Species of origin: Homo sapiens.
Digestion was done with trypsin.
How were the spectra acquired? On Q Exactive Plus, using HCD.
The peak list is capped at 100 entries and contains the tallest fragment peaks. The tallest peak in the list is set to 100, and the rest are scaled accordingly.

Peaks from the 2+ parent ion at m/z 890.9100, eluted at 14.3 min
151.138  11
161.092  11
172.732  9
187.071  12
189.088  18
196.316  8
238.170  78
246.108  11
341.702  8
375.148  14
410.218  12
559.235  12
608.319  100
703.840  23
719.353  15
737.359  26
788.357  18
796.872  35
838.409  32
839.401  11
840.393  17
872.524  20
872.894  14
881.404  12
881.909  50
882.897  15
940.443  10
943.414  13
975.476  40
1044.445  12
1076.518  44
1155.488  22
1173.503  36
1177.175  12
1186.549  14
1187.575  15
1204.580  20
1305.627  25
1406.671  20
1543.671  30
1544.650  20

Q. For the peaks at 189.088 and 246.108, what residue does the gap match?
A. Subtraction gives 57.020, which matches the residue mass of glycine (G) (57.021).

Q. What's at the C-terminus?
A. It is lysine (K).

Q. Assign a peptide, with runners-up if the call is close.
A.
#1 TSGETTQTHTEPTGDSK(+4.03) (secure, 99%)

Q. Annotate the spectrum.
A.
  151.138 y1
  238.170 y2
  410.218 y4
  608.319 y6
  737.359 y7
  838.409 y8
  975.476 y9
  1076.518 y10
  1204.580 y11
  1305.627 y12
  1406.671 y13
  703.840 y13 2+
  796.872 y15 2+
  840.393 y16 2+
  189.088 b2
  246.108 b3
  375.148 b4
  943.414 b9
  1173.503 b11
  1543.671 b15
  719.353 y7-H2O
  559.235 b6-H2O
  1155.488 b11-H2O
  161.092 a2
  881.909 precursor-H2O 2+
  187.071 GE internal

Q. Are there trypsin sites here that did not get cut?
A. Zero.

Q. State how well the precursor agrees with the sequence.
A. A theoretical m/z of 890.9103 puts the error at -0.4 ppm.